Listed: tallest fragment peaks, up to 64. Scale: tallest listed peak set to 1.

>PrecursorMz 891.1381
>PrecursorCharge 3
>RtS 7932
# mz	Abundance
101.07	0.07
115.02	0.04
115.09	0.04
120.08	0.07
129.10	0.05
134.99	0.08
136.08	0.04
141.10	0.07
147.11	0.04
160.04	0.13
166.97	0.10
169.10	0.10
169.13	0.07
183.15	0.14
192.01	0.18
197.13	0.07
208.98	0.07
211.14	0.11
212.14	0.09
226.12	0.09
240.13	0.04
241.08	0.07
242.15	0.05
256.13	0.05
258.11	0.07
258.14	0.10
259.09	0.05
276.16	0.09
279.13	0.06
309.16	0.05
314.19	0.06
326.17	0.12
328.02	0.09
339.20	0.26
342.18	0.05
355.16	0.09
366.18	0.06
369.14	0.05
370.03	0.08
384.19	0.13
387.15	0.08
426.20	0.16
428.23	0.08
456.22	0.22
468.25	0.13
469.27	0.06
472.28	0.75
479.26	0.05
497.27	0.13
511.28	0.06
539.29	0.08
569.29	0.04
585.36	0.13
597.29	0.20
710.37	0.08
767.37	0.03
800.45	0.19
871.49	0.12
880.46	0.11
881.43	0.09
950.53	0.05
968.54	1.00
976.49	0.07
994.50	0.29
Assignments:
mz,ion
147.11,y1
276.16,y2
472.28,y4
585.36,y5
800.45,y7
871.49,y8
968.54,y9
309.16,b4
456.22,b5
994.50,b10
129.10,y1-H2O
258.14,y2-H2O
950.53,y9-H2O
976.49,b10-H2O
428.23,a5
141.10,internal-PA-CO
169.10,internal-PA
169.13,internal-PV-CO
183.15,internal-IP-CO
197.13,internal-PV
211.14,internal-IP
226.12,internal-PQ
241.08,internal-EE-H2O
242.15,internal-LQ
256.13,internal-PAS
258.11,internal-QE
259.09,internal-EE
326.17,internal-PVE
339.20,internal-PLQ
342.18,internal-PPF
355.16,internal-PQE
369.14,internal-QEE-H2O
384.19,internal-PASQ
387.15,internal-QEE
426.20,internal-PQEA
468.25,internal-PLQE
497.27,internal-PASQL
539.29,internal-PQEAI
597.29,internal-PLQEE
710.37,internal-PLQEEL
101.07,immonium Q
120.08,immonium F
Best candidate: GGPPFPQEAIPLQEELPASQLPVEK
ID confidence: probable, 90%
Competing matches: none
Modified residues: none | Chemical formula: C122H191N29O38 | Monoisotopic mass: 2670.3905 Da | Precursor error: +0.7 ppm | Matched intensity: 79% | Bonds covered: 10 of 24 | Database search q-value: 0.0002 | Measured neutral mass: 2670.392 Da | Order not shown by the fragments: G1-P4, P6-I10, P11-L16, S19-Q20, P22-V23

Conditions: Proteins were digested with trypsin. MS/MS acquired on Q Exactive HF.